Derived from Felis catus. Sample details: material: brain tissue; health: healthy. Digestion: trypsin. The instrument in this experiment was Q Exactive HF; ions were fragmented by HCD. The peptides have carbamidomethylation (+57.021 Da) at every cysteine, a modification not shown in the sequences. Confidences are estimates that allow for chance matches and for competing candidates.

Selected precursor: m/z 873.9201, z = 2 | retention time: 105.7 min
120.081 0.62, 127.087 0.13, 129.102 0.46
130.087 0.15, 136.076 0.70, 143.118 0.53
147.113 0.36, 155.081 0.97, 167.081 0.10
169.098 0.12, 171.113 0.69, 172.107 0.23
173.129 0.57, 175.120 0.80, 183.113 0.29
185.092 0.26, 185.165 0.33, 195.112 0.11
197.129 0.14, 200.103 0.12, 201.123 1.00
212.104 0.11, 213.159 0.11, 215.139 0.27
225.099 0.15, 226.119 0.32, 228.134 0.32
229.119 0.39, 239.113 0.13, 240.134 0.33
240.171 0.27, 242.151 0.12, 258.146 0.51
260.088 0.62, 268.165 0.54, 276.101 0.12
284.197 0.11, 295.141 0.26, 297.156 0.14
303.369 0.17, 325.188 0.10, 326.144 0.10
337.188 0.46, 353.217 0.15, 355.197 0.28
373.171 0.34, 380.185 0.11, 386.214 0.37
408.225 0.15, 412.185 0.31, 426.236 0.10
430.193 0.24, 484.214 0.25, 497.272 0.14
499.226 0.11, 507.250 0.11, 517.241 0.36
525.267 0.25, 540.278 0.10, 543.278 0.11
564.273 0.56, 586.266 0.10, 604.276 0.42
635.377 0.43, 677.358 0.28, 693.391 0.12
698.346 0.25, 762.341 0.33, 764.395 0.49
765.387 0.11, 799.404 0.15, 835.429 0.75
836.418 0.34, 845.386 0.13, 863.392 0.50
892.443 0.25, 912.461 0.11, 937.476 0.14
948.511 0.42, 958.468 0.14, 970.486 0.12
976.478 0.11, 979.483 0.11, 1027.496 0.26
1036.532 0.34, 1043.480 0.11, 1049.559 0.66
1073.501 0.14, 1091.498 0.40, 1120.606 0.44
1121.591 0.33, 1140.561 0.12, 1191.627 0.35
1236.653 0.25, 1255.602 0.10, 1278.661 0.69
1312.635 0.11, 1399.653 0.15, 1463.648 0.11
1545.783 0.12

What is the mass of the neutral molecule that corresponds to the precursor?
From (m/z − 1.00728) × 2 we get 1745.826 Da.

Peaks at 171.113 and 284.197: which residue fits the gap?
Subtraction gives 113.084, which matches the residue mass of leucine or isoleucine (L/I) (113.084).

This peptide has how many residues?
17 residues in total.

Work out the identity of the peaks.
y3	380.185
y4	517.241
y5	604.276
y7	762.341
y8	863.392
y9	976.478
y10	1091.498
y14	1463.648
b2	171.113
b3	284.197
b6	543.278
y2-CH4SO	215.139
y4-H2O	499.226
y5-CH4SO	540.278
y5-H2O	586.266
y7-CH4SO	698.346
y8-H2O	845.386
y9-H2O	958.468
y10-H2O	1073.501
y13-CH4SO	1312.635
b4-H2O	353.217
b6-H2O	525.267
a2	143.118

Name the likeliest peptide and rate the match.
LGISGDIDLTSASHTM[+15.9949]I, 0.99